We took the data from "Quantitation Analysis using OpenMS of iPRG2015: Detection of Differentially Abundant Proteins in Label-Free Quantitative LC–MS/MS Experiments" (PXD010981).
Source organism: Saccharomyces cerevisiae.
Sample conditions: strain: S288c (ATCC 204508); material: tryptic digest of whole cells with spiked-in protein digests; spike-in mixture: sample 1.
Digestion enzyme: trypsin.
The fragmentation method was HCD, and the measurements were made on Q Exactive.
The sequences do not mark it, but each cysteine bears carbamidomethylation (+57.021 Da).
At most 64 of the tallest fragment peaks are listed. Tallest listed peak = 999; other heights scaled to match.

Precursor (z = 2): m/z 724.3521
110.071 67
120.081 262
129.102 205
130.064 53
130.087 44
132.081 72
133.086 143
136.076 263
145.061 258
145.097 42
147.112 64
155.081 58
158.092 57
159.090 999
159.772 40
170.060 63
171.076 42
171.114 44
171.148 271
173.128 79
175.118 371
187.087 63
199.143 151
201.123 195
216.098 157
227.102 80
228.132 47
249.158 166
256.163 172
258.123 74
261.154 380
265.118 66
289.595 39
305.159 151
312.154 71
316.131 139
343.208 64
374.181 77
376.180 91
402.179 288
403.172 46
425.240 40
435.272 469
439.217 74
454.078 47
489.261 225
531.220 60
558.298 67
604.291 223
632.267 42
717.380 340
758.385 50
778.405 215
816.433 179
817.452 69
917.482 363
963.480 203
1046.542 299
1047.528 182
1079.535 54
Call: SGAWETVLDLDNK
P(correct): 0.99
PTMs: none
Calculated mass: 1446.6991 Da
Mass error: -6.5 ppm
Cleavages seen: 11 of 12
From protein: tRNA (guanosine(18)-2'-O)-methyltransferase (TRM3, Q07527)
Protein positions: 1263-1275
Neutral mass: 1446.690 Da
Order not fixed by the main ion series: S1-G2
Assigned peaks: y1-H2O at 129.10, y1-NH3 at 130.09, b2 at 145.06, y1 at 147.11, Imm-W at 159.09, internal TV-CO at 173.13, internal TV at 201.12, b3 at 216.10, internal AW at 258.12, y2 at 261.15, internal WE at 316.13, a4 at 374.18, y3 at 376.18, b4 at 402.18, y4 at 489.26, b5 at 531.22, y5 at 604.29, b6 at 632.27, y6 at 717.38, y7 at 816.43, y8 at 917.48, y9 at 1046.54